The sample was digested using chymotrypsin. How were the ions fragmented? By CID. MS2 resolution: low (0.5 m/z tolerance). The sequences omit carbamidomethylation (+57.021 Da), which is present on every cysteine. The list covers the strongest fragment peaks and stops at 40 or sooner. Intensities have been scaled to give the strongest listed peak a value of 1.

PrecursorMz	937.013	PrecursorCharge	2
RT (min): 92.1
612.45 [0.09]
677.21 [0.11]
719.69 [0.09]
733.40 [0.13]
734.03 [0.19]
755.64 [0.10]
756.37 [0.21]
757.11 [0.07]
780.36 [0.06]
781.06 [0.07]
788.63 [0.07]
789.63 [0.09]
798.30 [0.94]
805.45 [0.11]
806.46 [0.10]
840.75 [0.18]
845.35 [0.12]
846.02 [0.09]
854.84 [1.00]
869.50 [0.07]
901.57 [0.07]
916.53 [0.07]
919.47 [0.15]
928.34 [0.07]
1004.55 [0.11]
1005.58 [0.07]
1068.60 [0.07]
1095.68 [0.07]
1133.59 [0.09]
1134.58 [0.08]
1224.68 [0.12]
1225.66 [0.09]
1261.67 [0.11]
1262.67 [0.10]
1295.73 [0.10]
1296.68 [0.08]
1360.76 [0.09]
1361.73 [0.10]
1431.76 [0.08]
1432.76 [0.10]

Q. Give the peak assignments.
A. 612.45 (b6) | 733.40 (b14^2) | 780.36 (y14^2) | 798.30 (b15^2) | 805.45 (y7) | 854.84 (b16^2) | 869.50 (b8) | 901.57 (y16^2) | 916.53 (y8-NH3) | 1004.55 (y9) | 1005.58 (y9+i) | 1068.60 (b10) | 1133.59 (y10) | 1134.58 (y10+i) | 1224.68 (b11) | 1225.66 (b11+i) | 1261.67 (y11) | 1262.67 (y11+i) | 1295.73 (b12) | 1296.68 (b12+i) | 1360.76 (y12) | 1431.76 (y13)

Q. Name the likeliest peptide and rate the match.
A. AIEKAVQEAQRAGIEIF
Match probability: 0.99
Could also be: none in contention

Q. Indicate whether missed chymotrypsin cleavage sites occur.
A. There are none.

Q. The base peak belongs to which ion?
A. The peak at m/z 854.84 is the ion b16^2, which here means the first 16 residues (AIEKAVQEAQRAGIEI), charge 2+.

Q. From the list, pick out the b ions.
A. b6, b8, b10, b11, b12, b14, b15 and b16.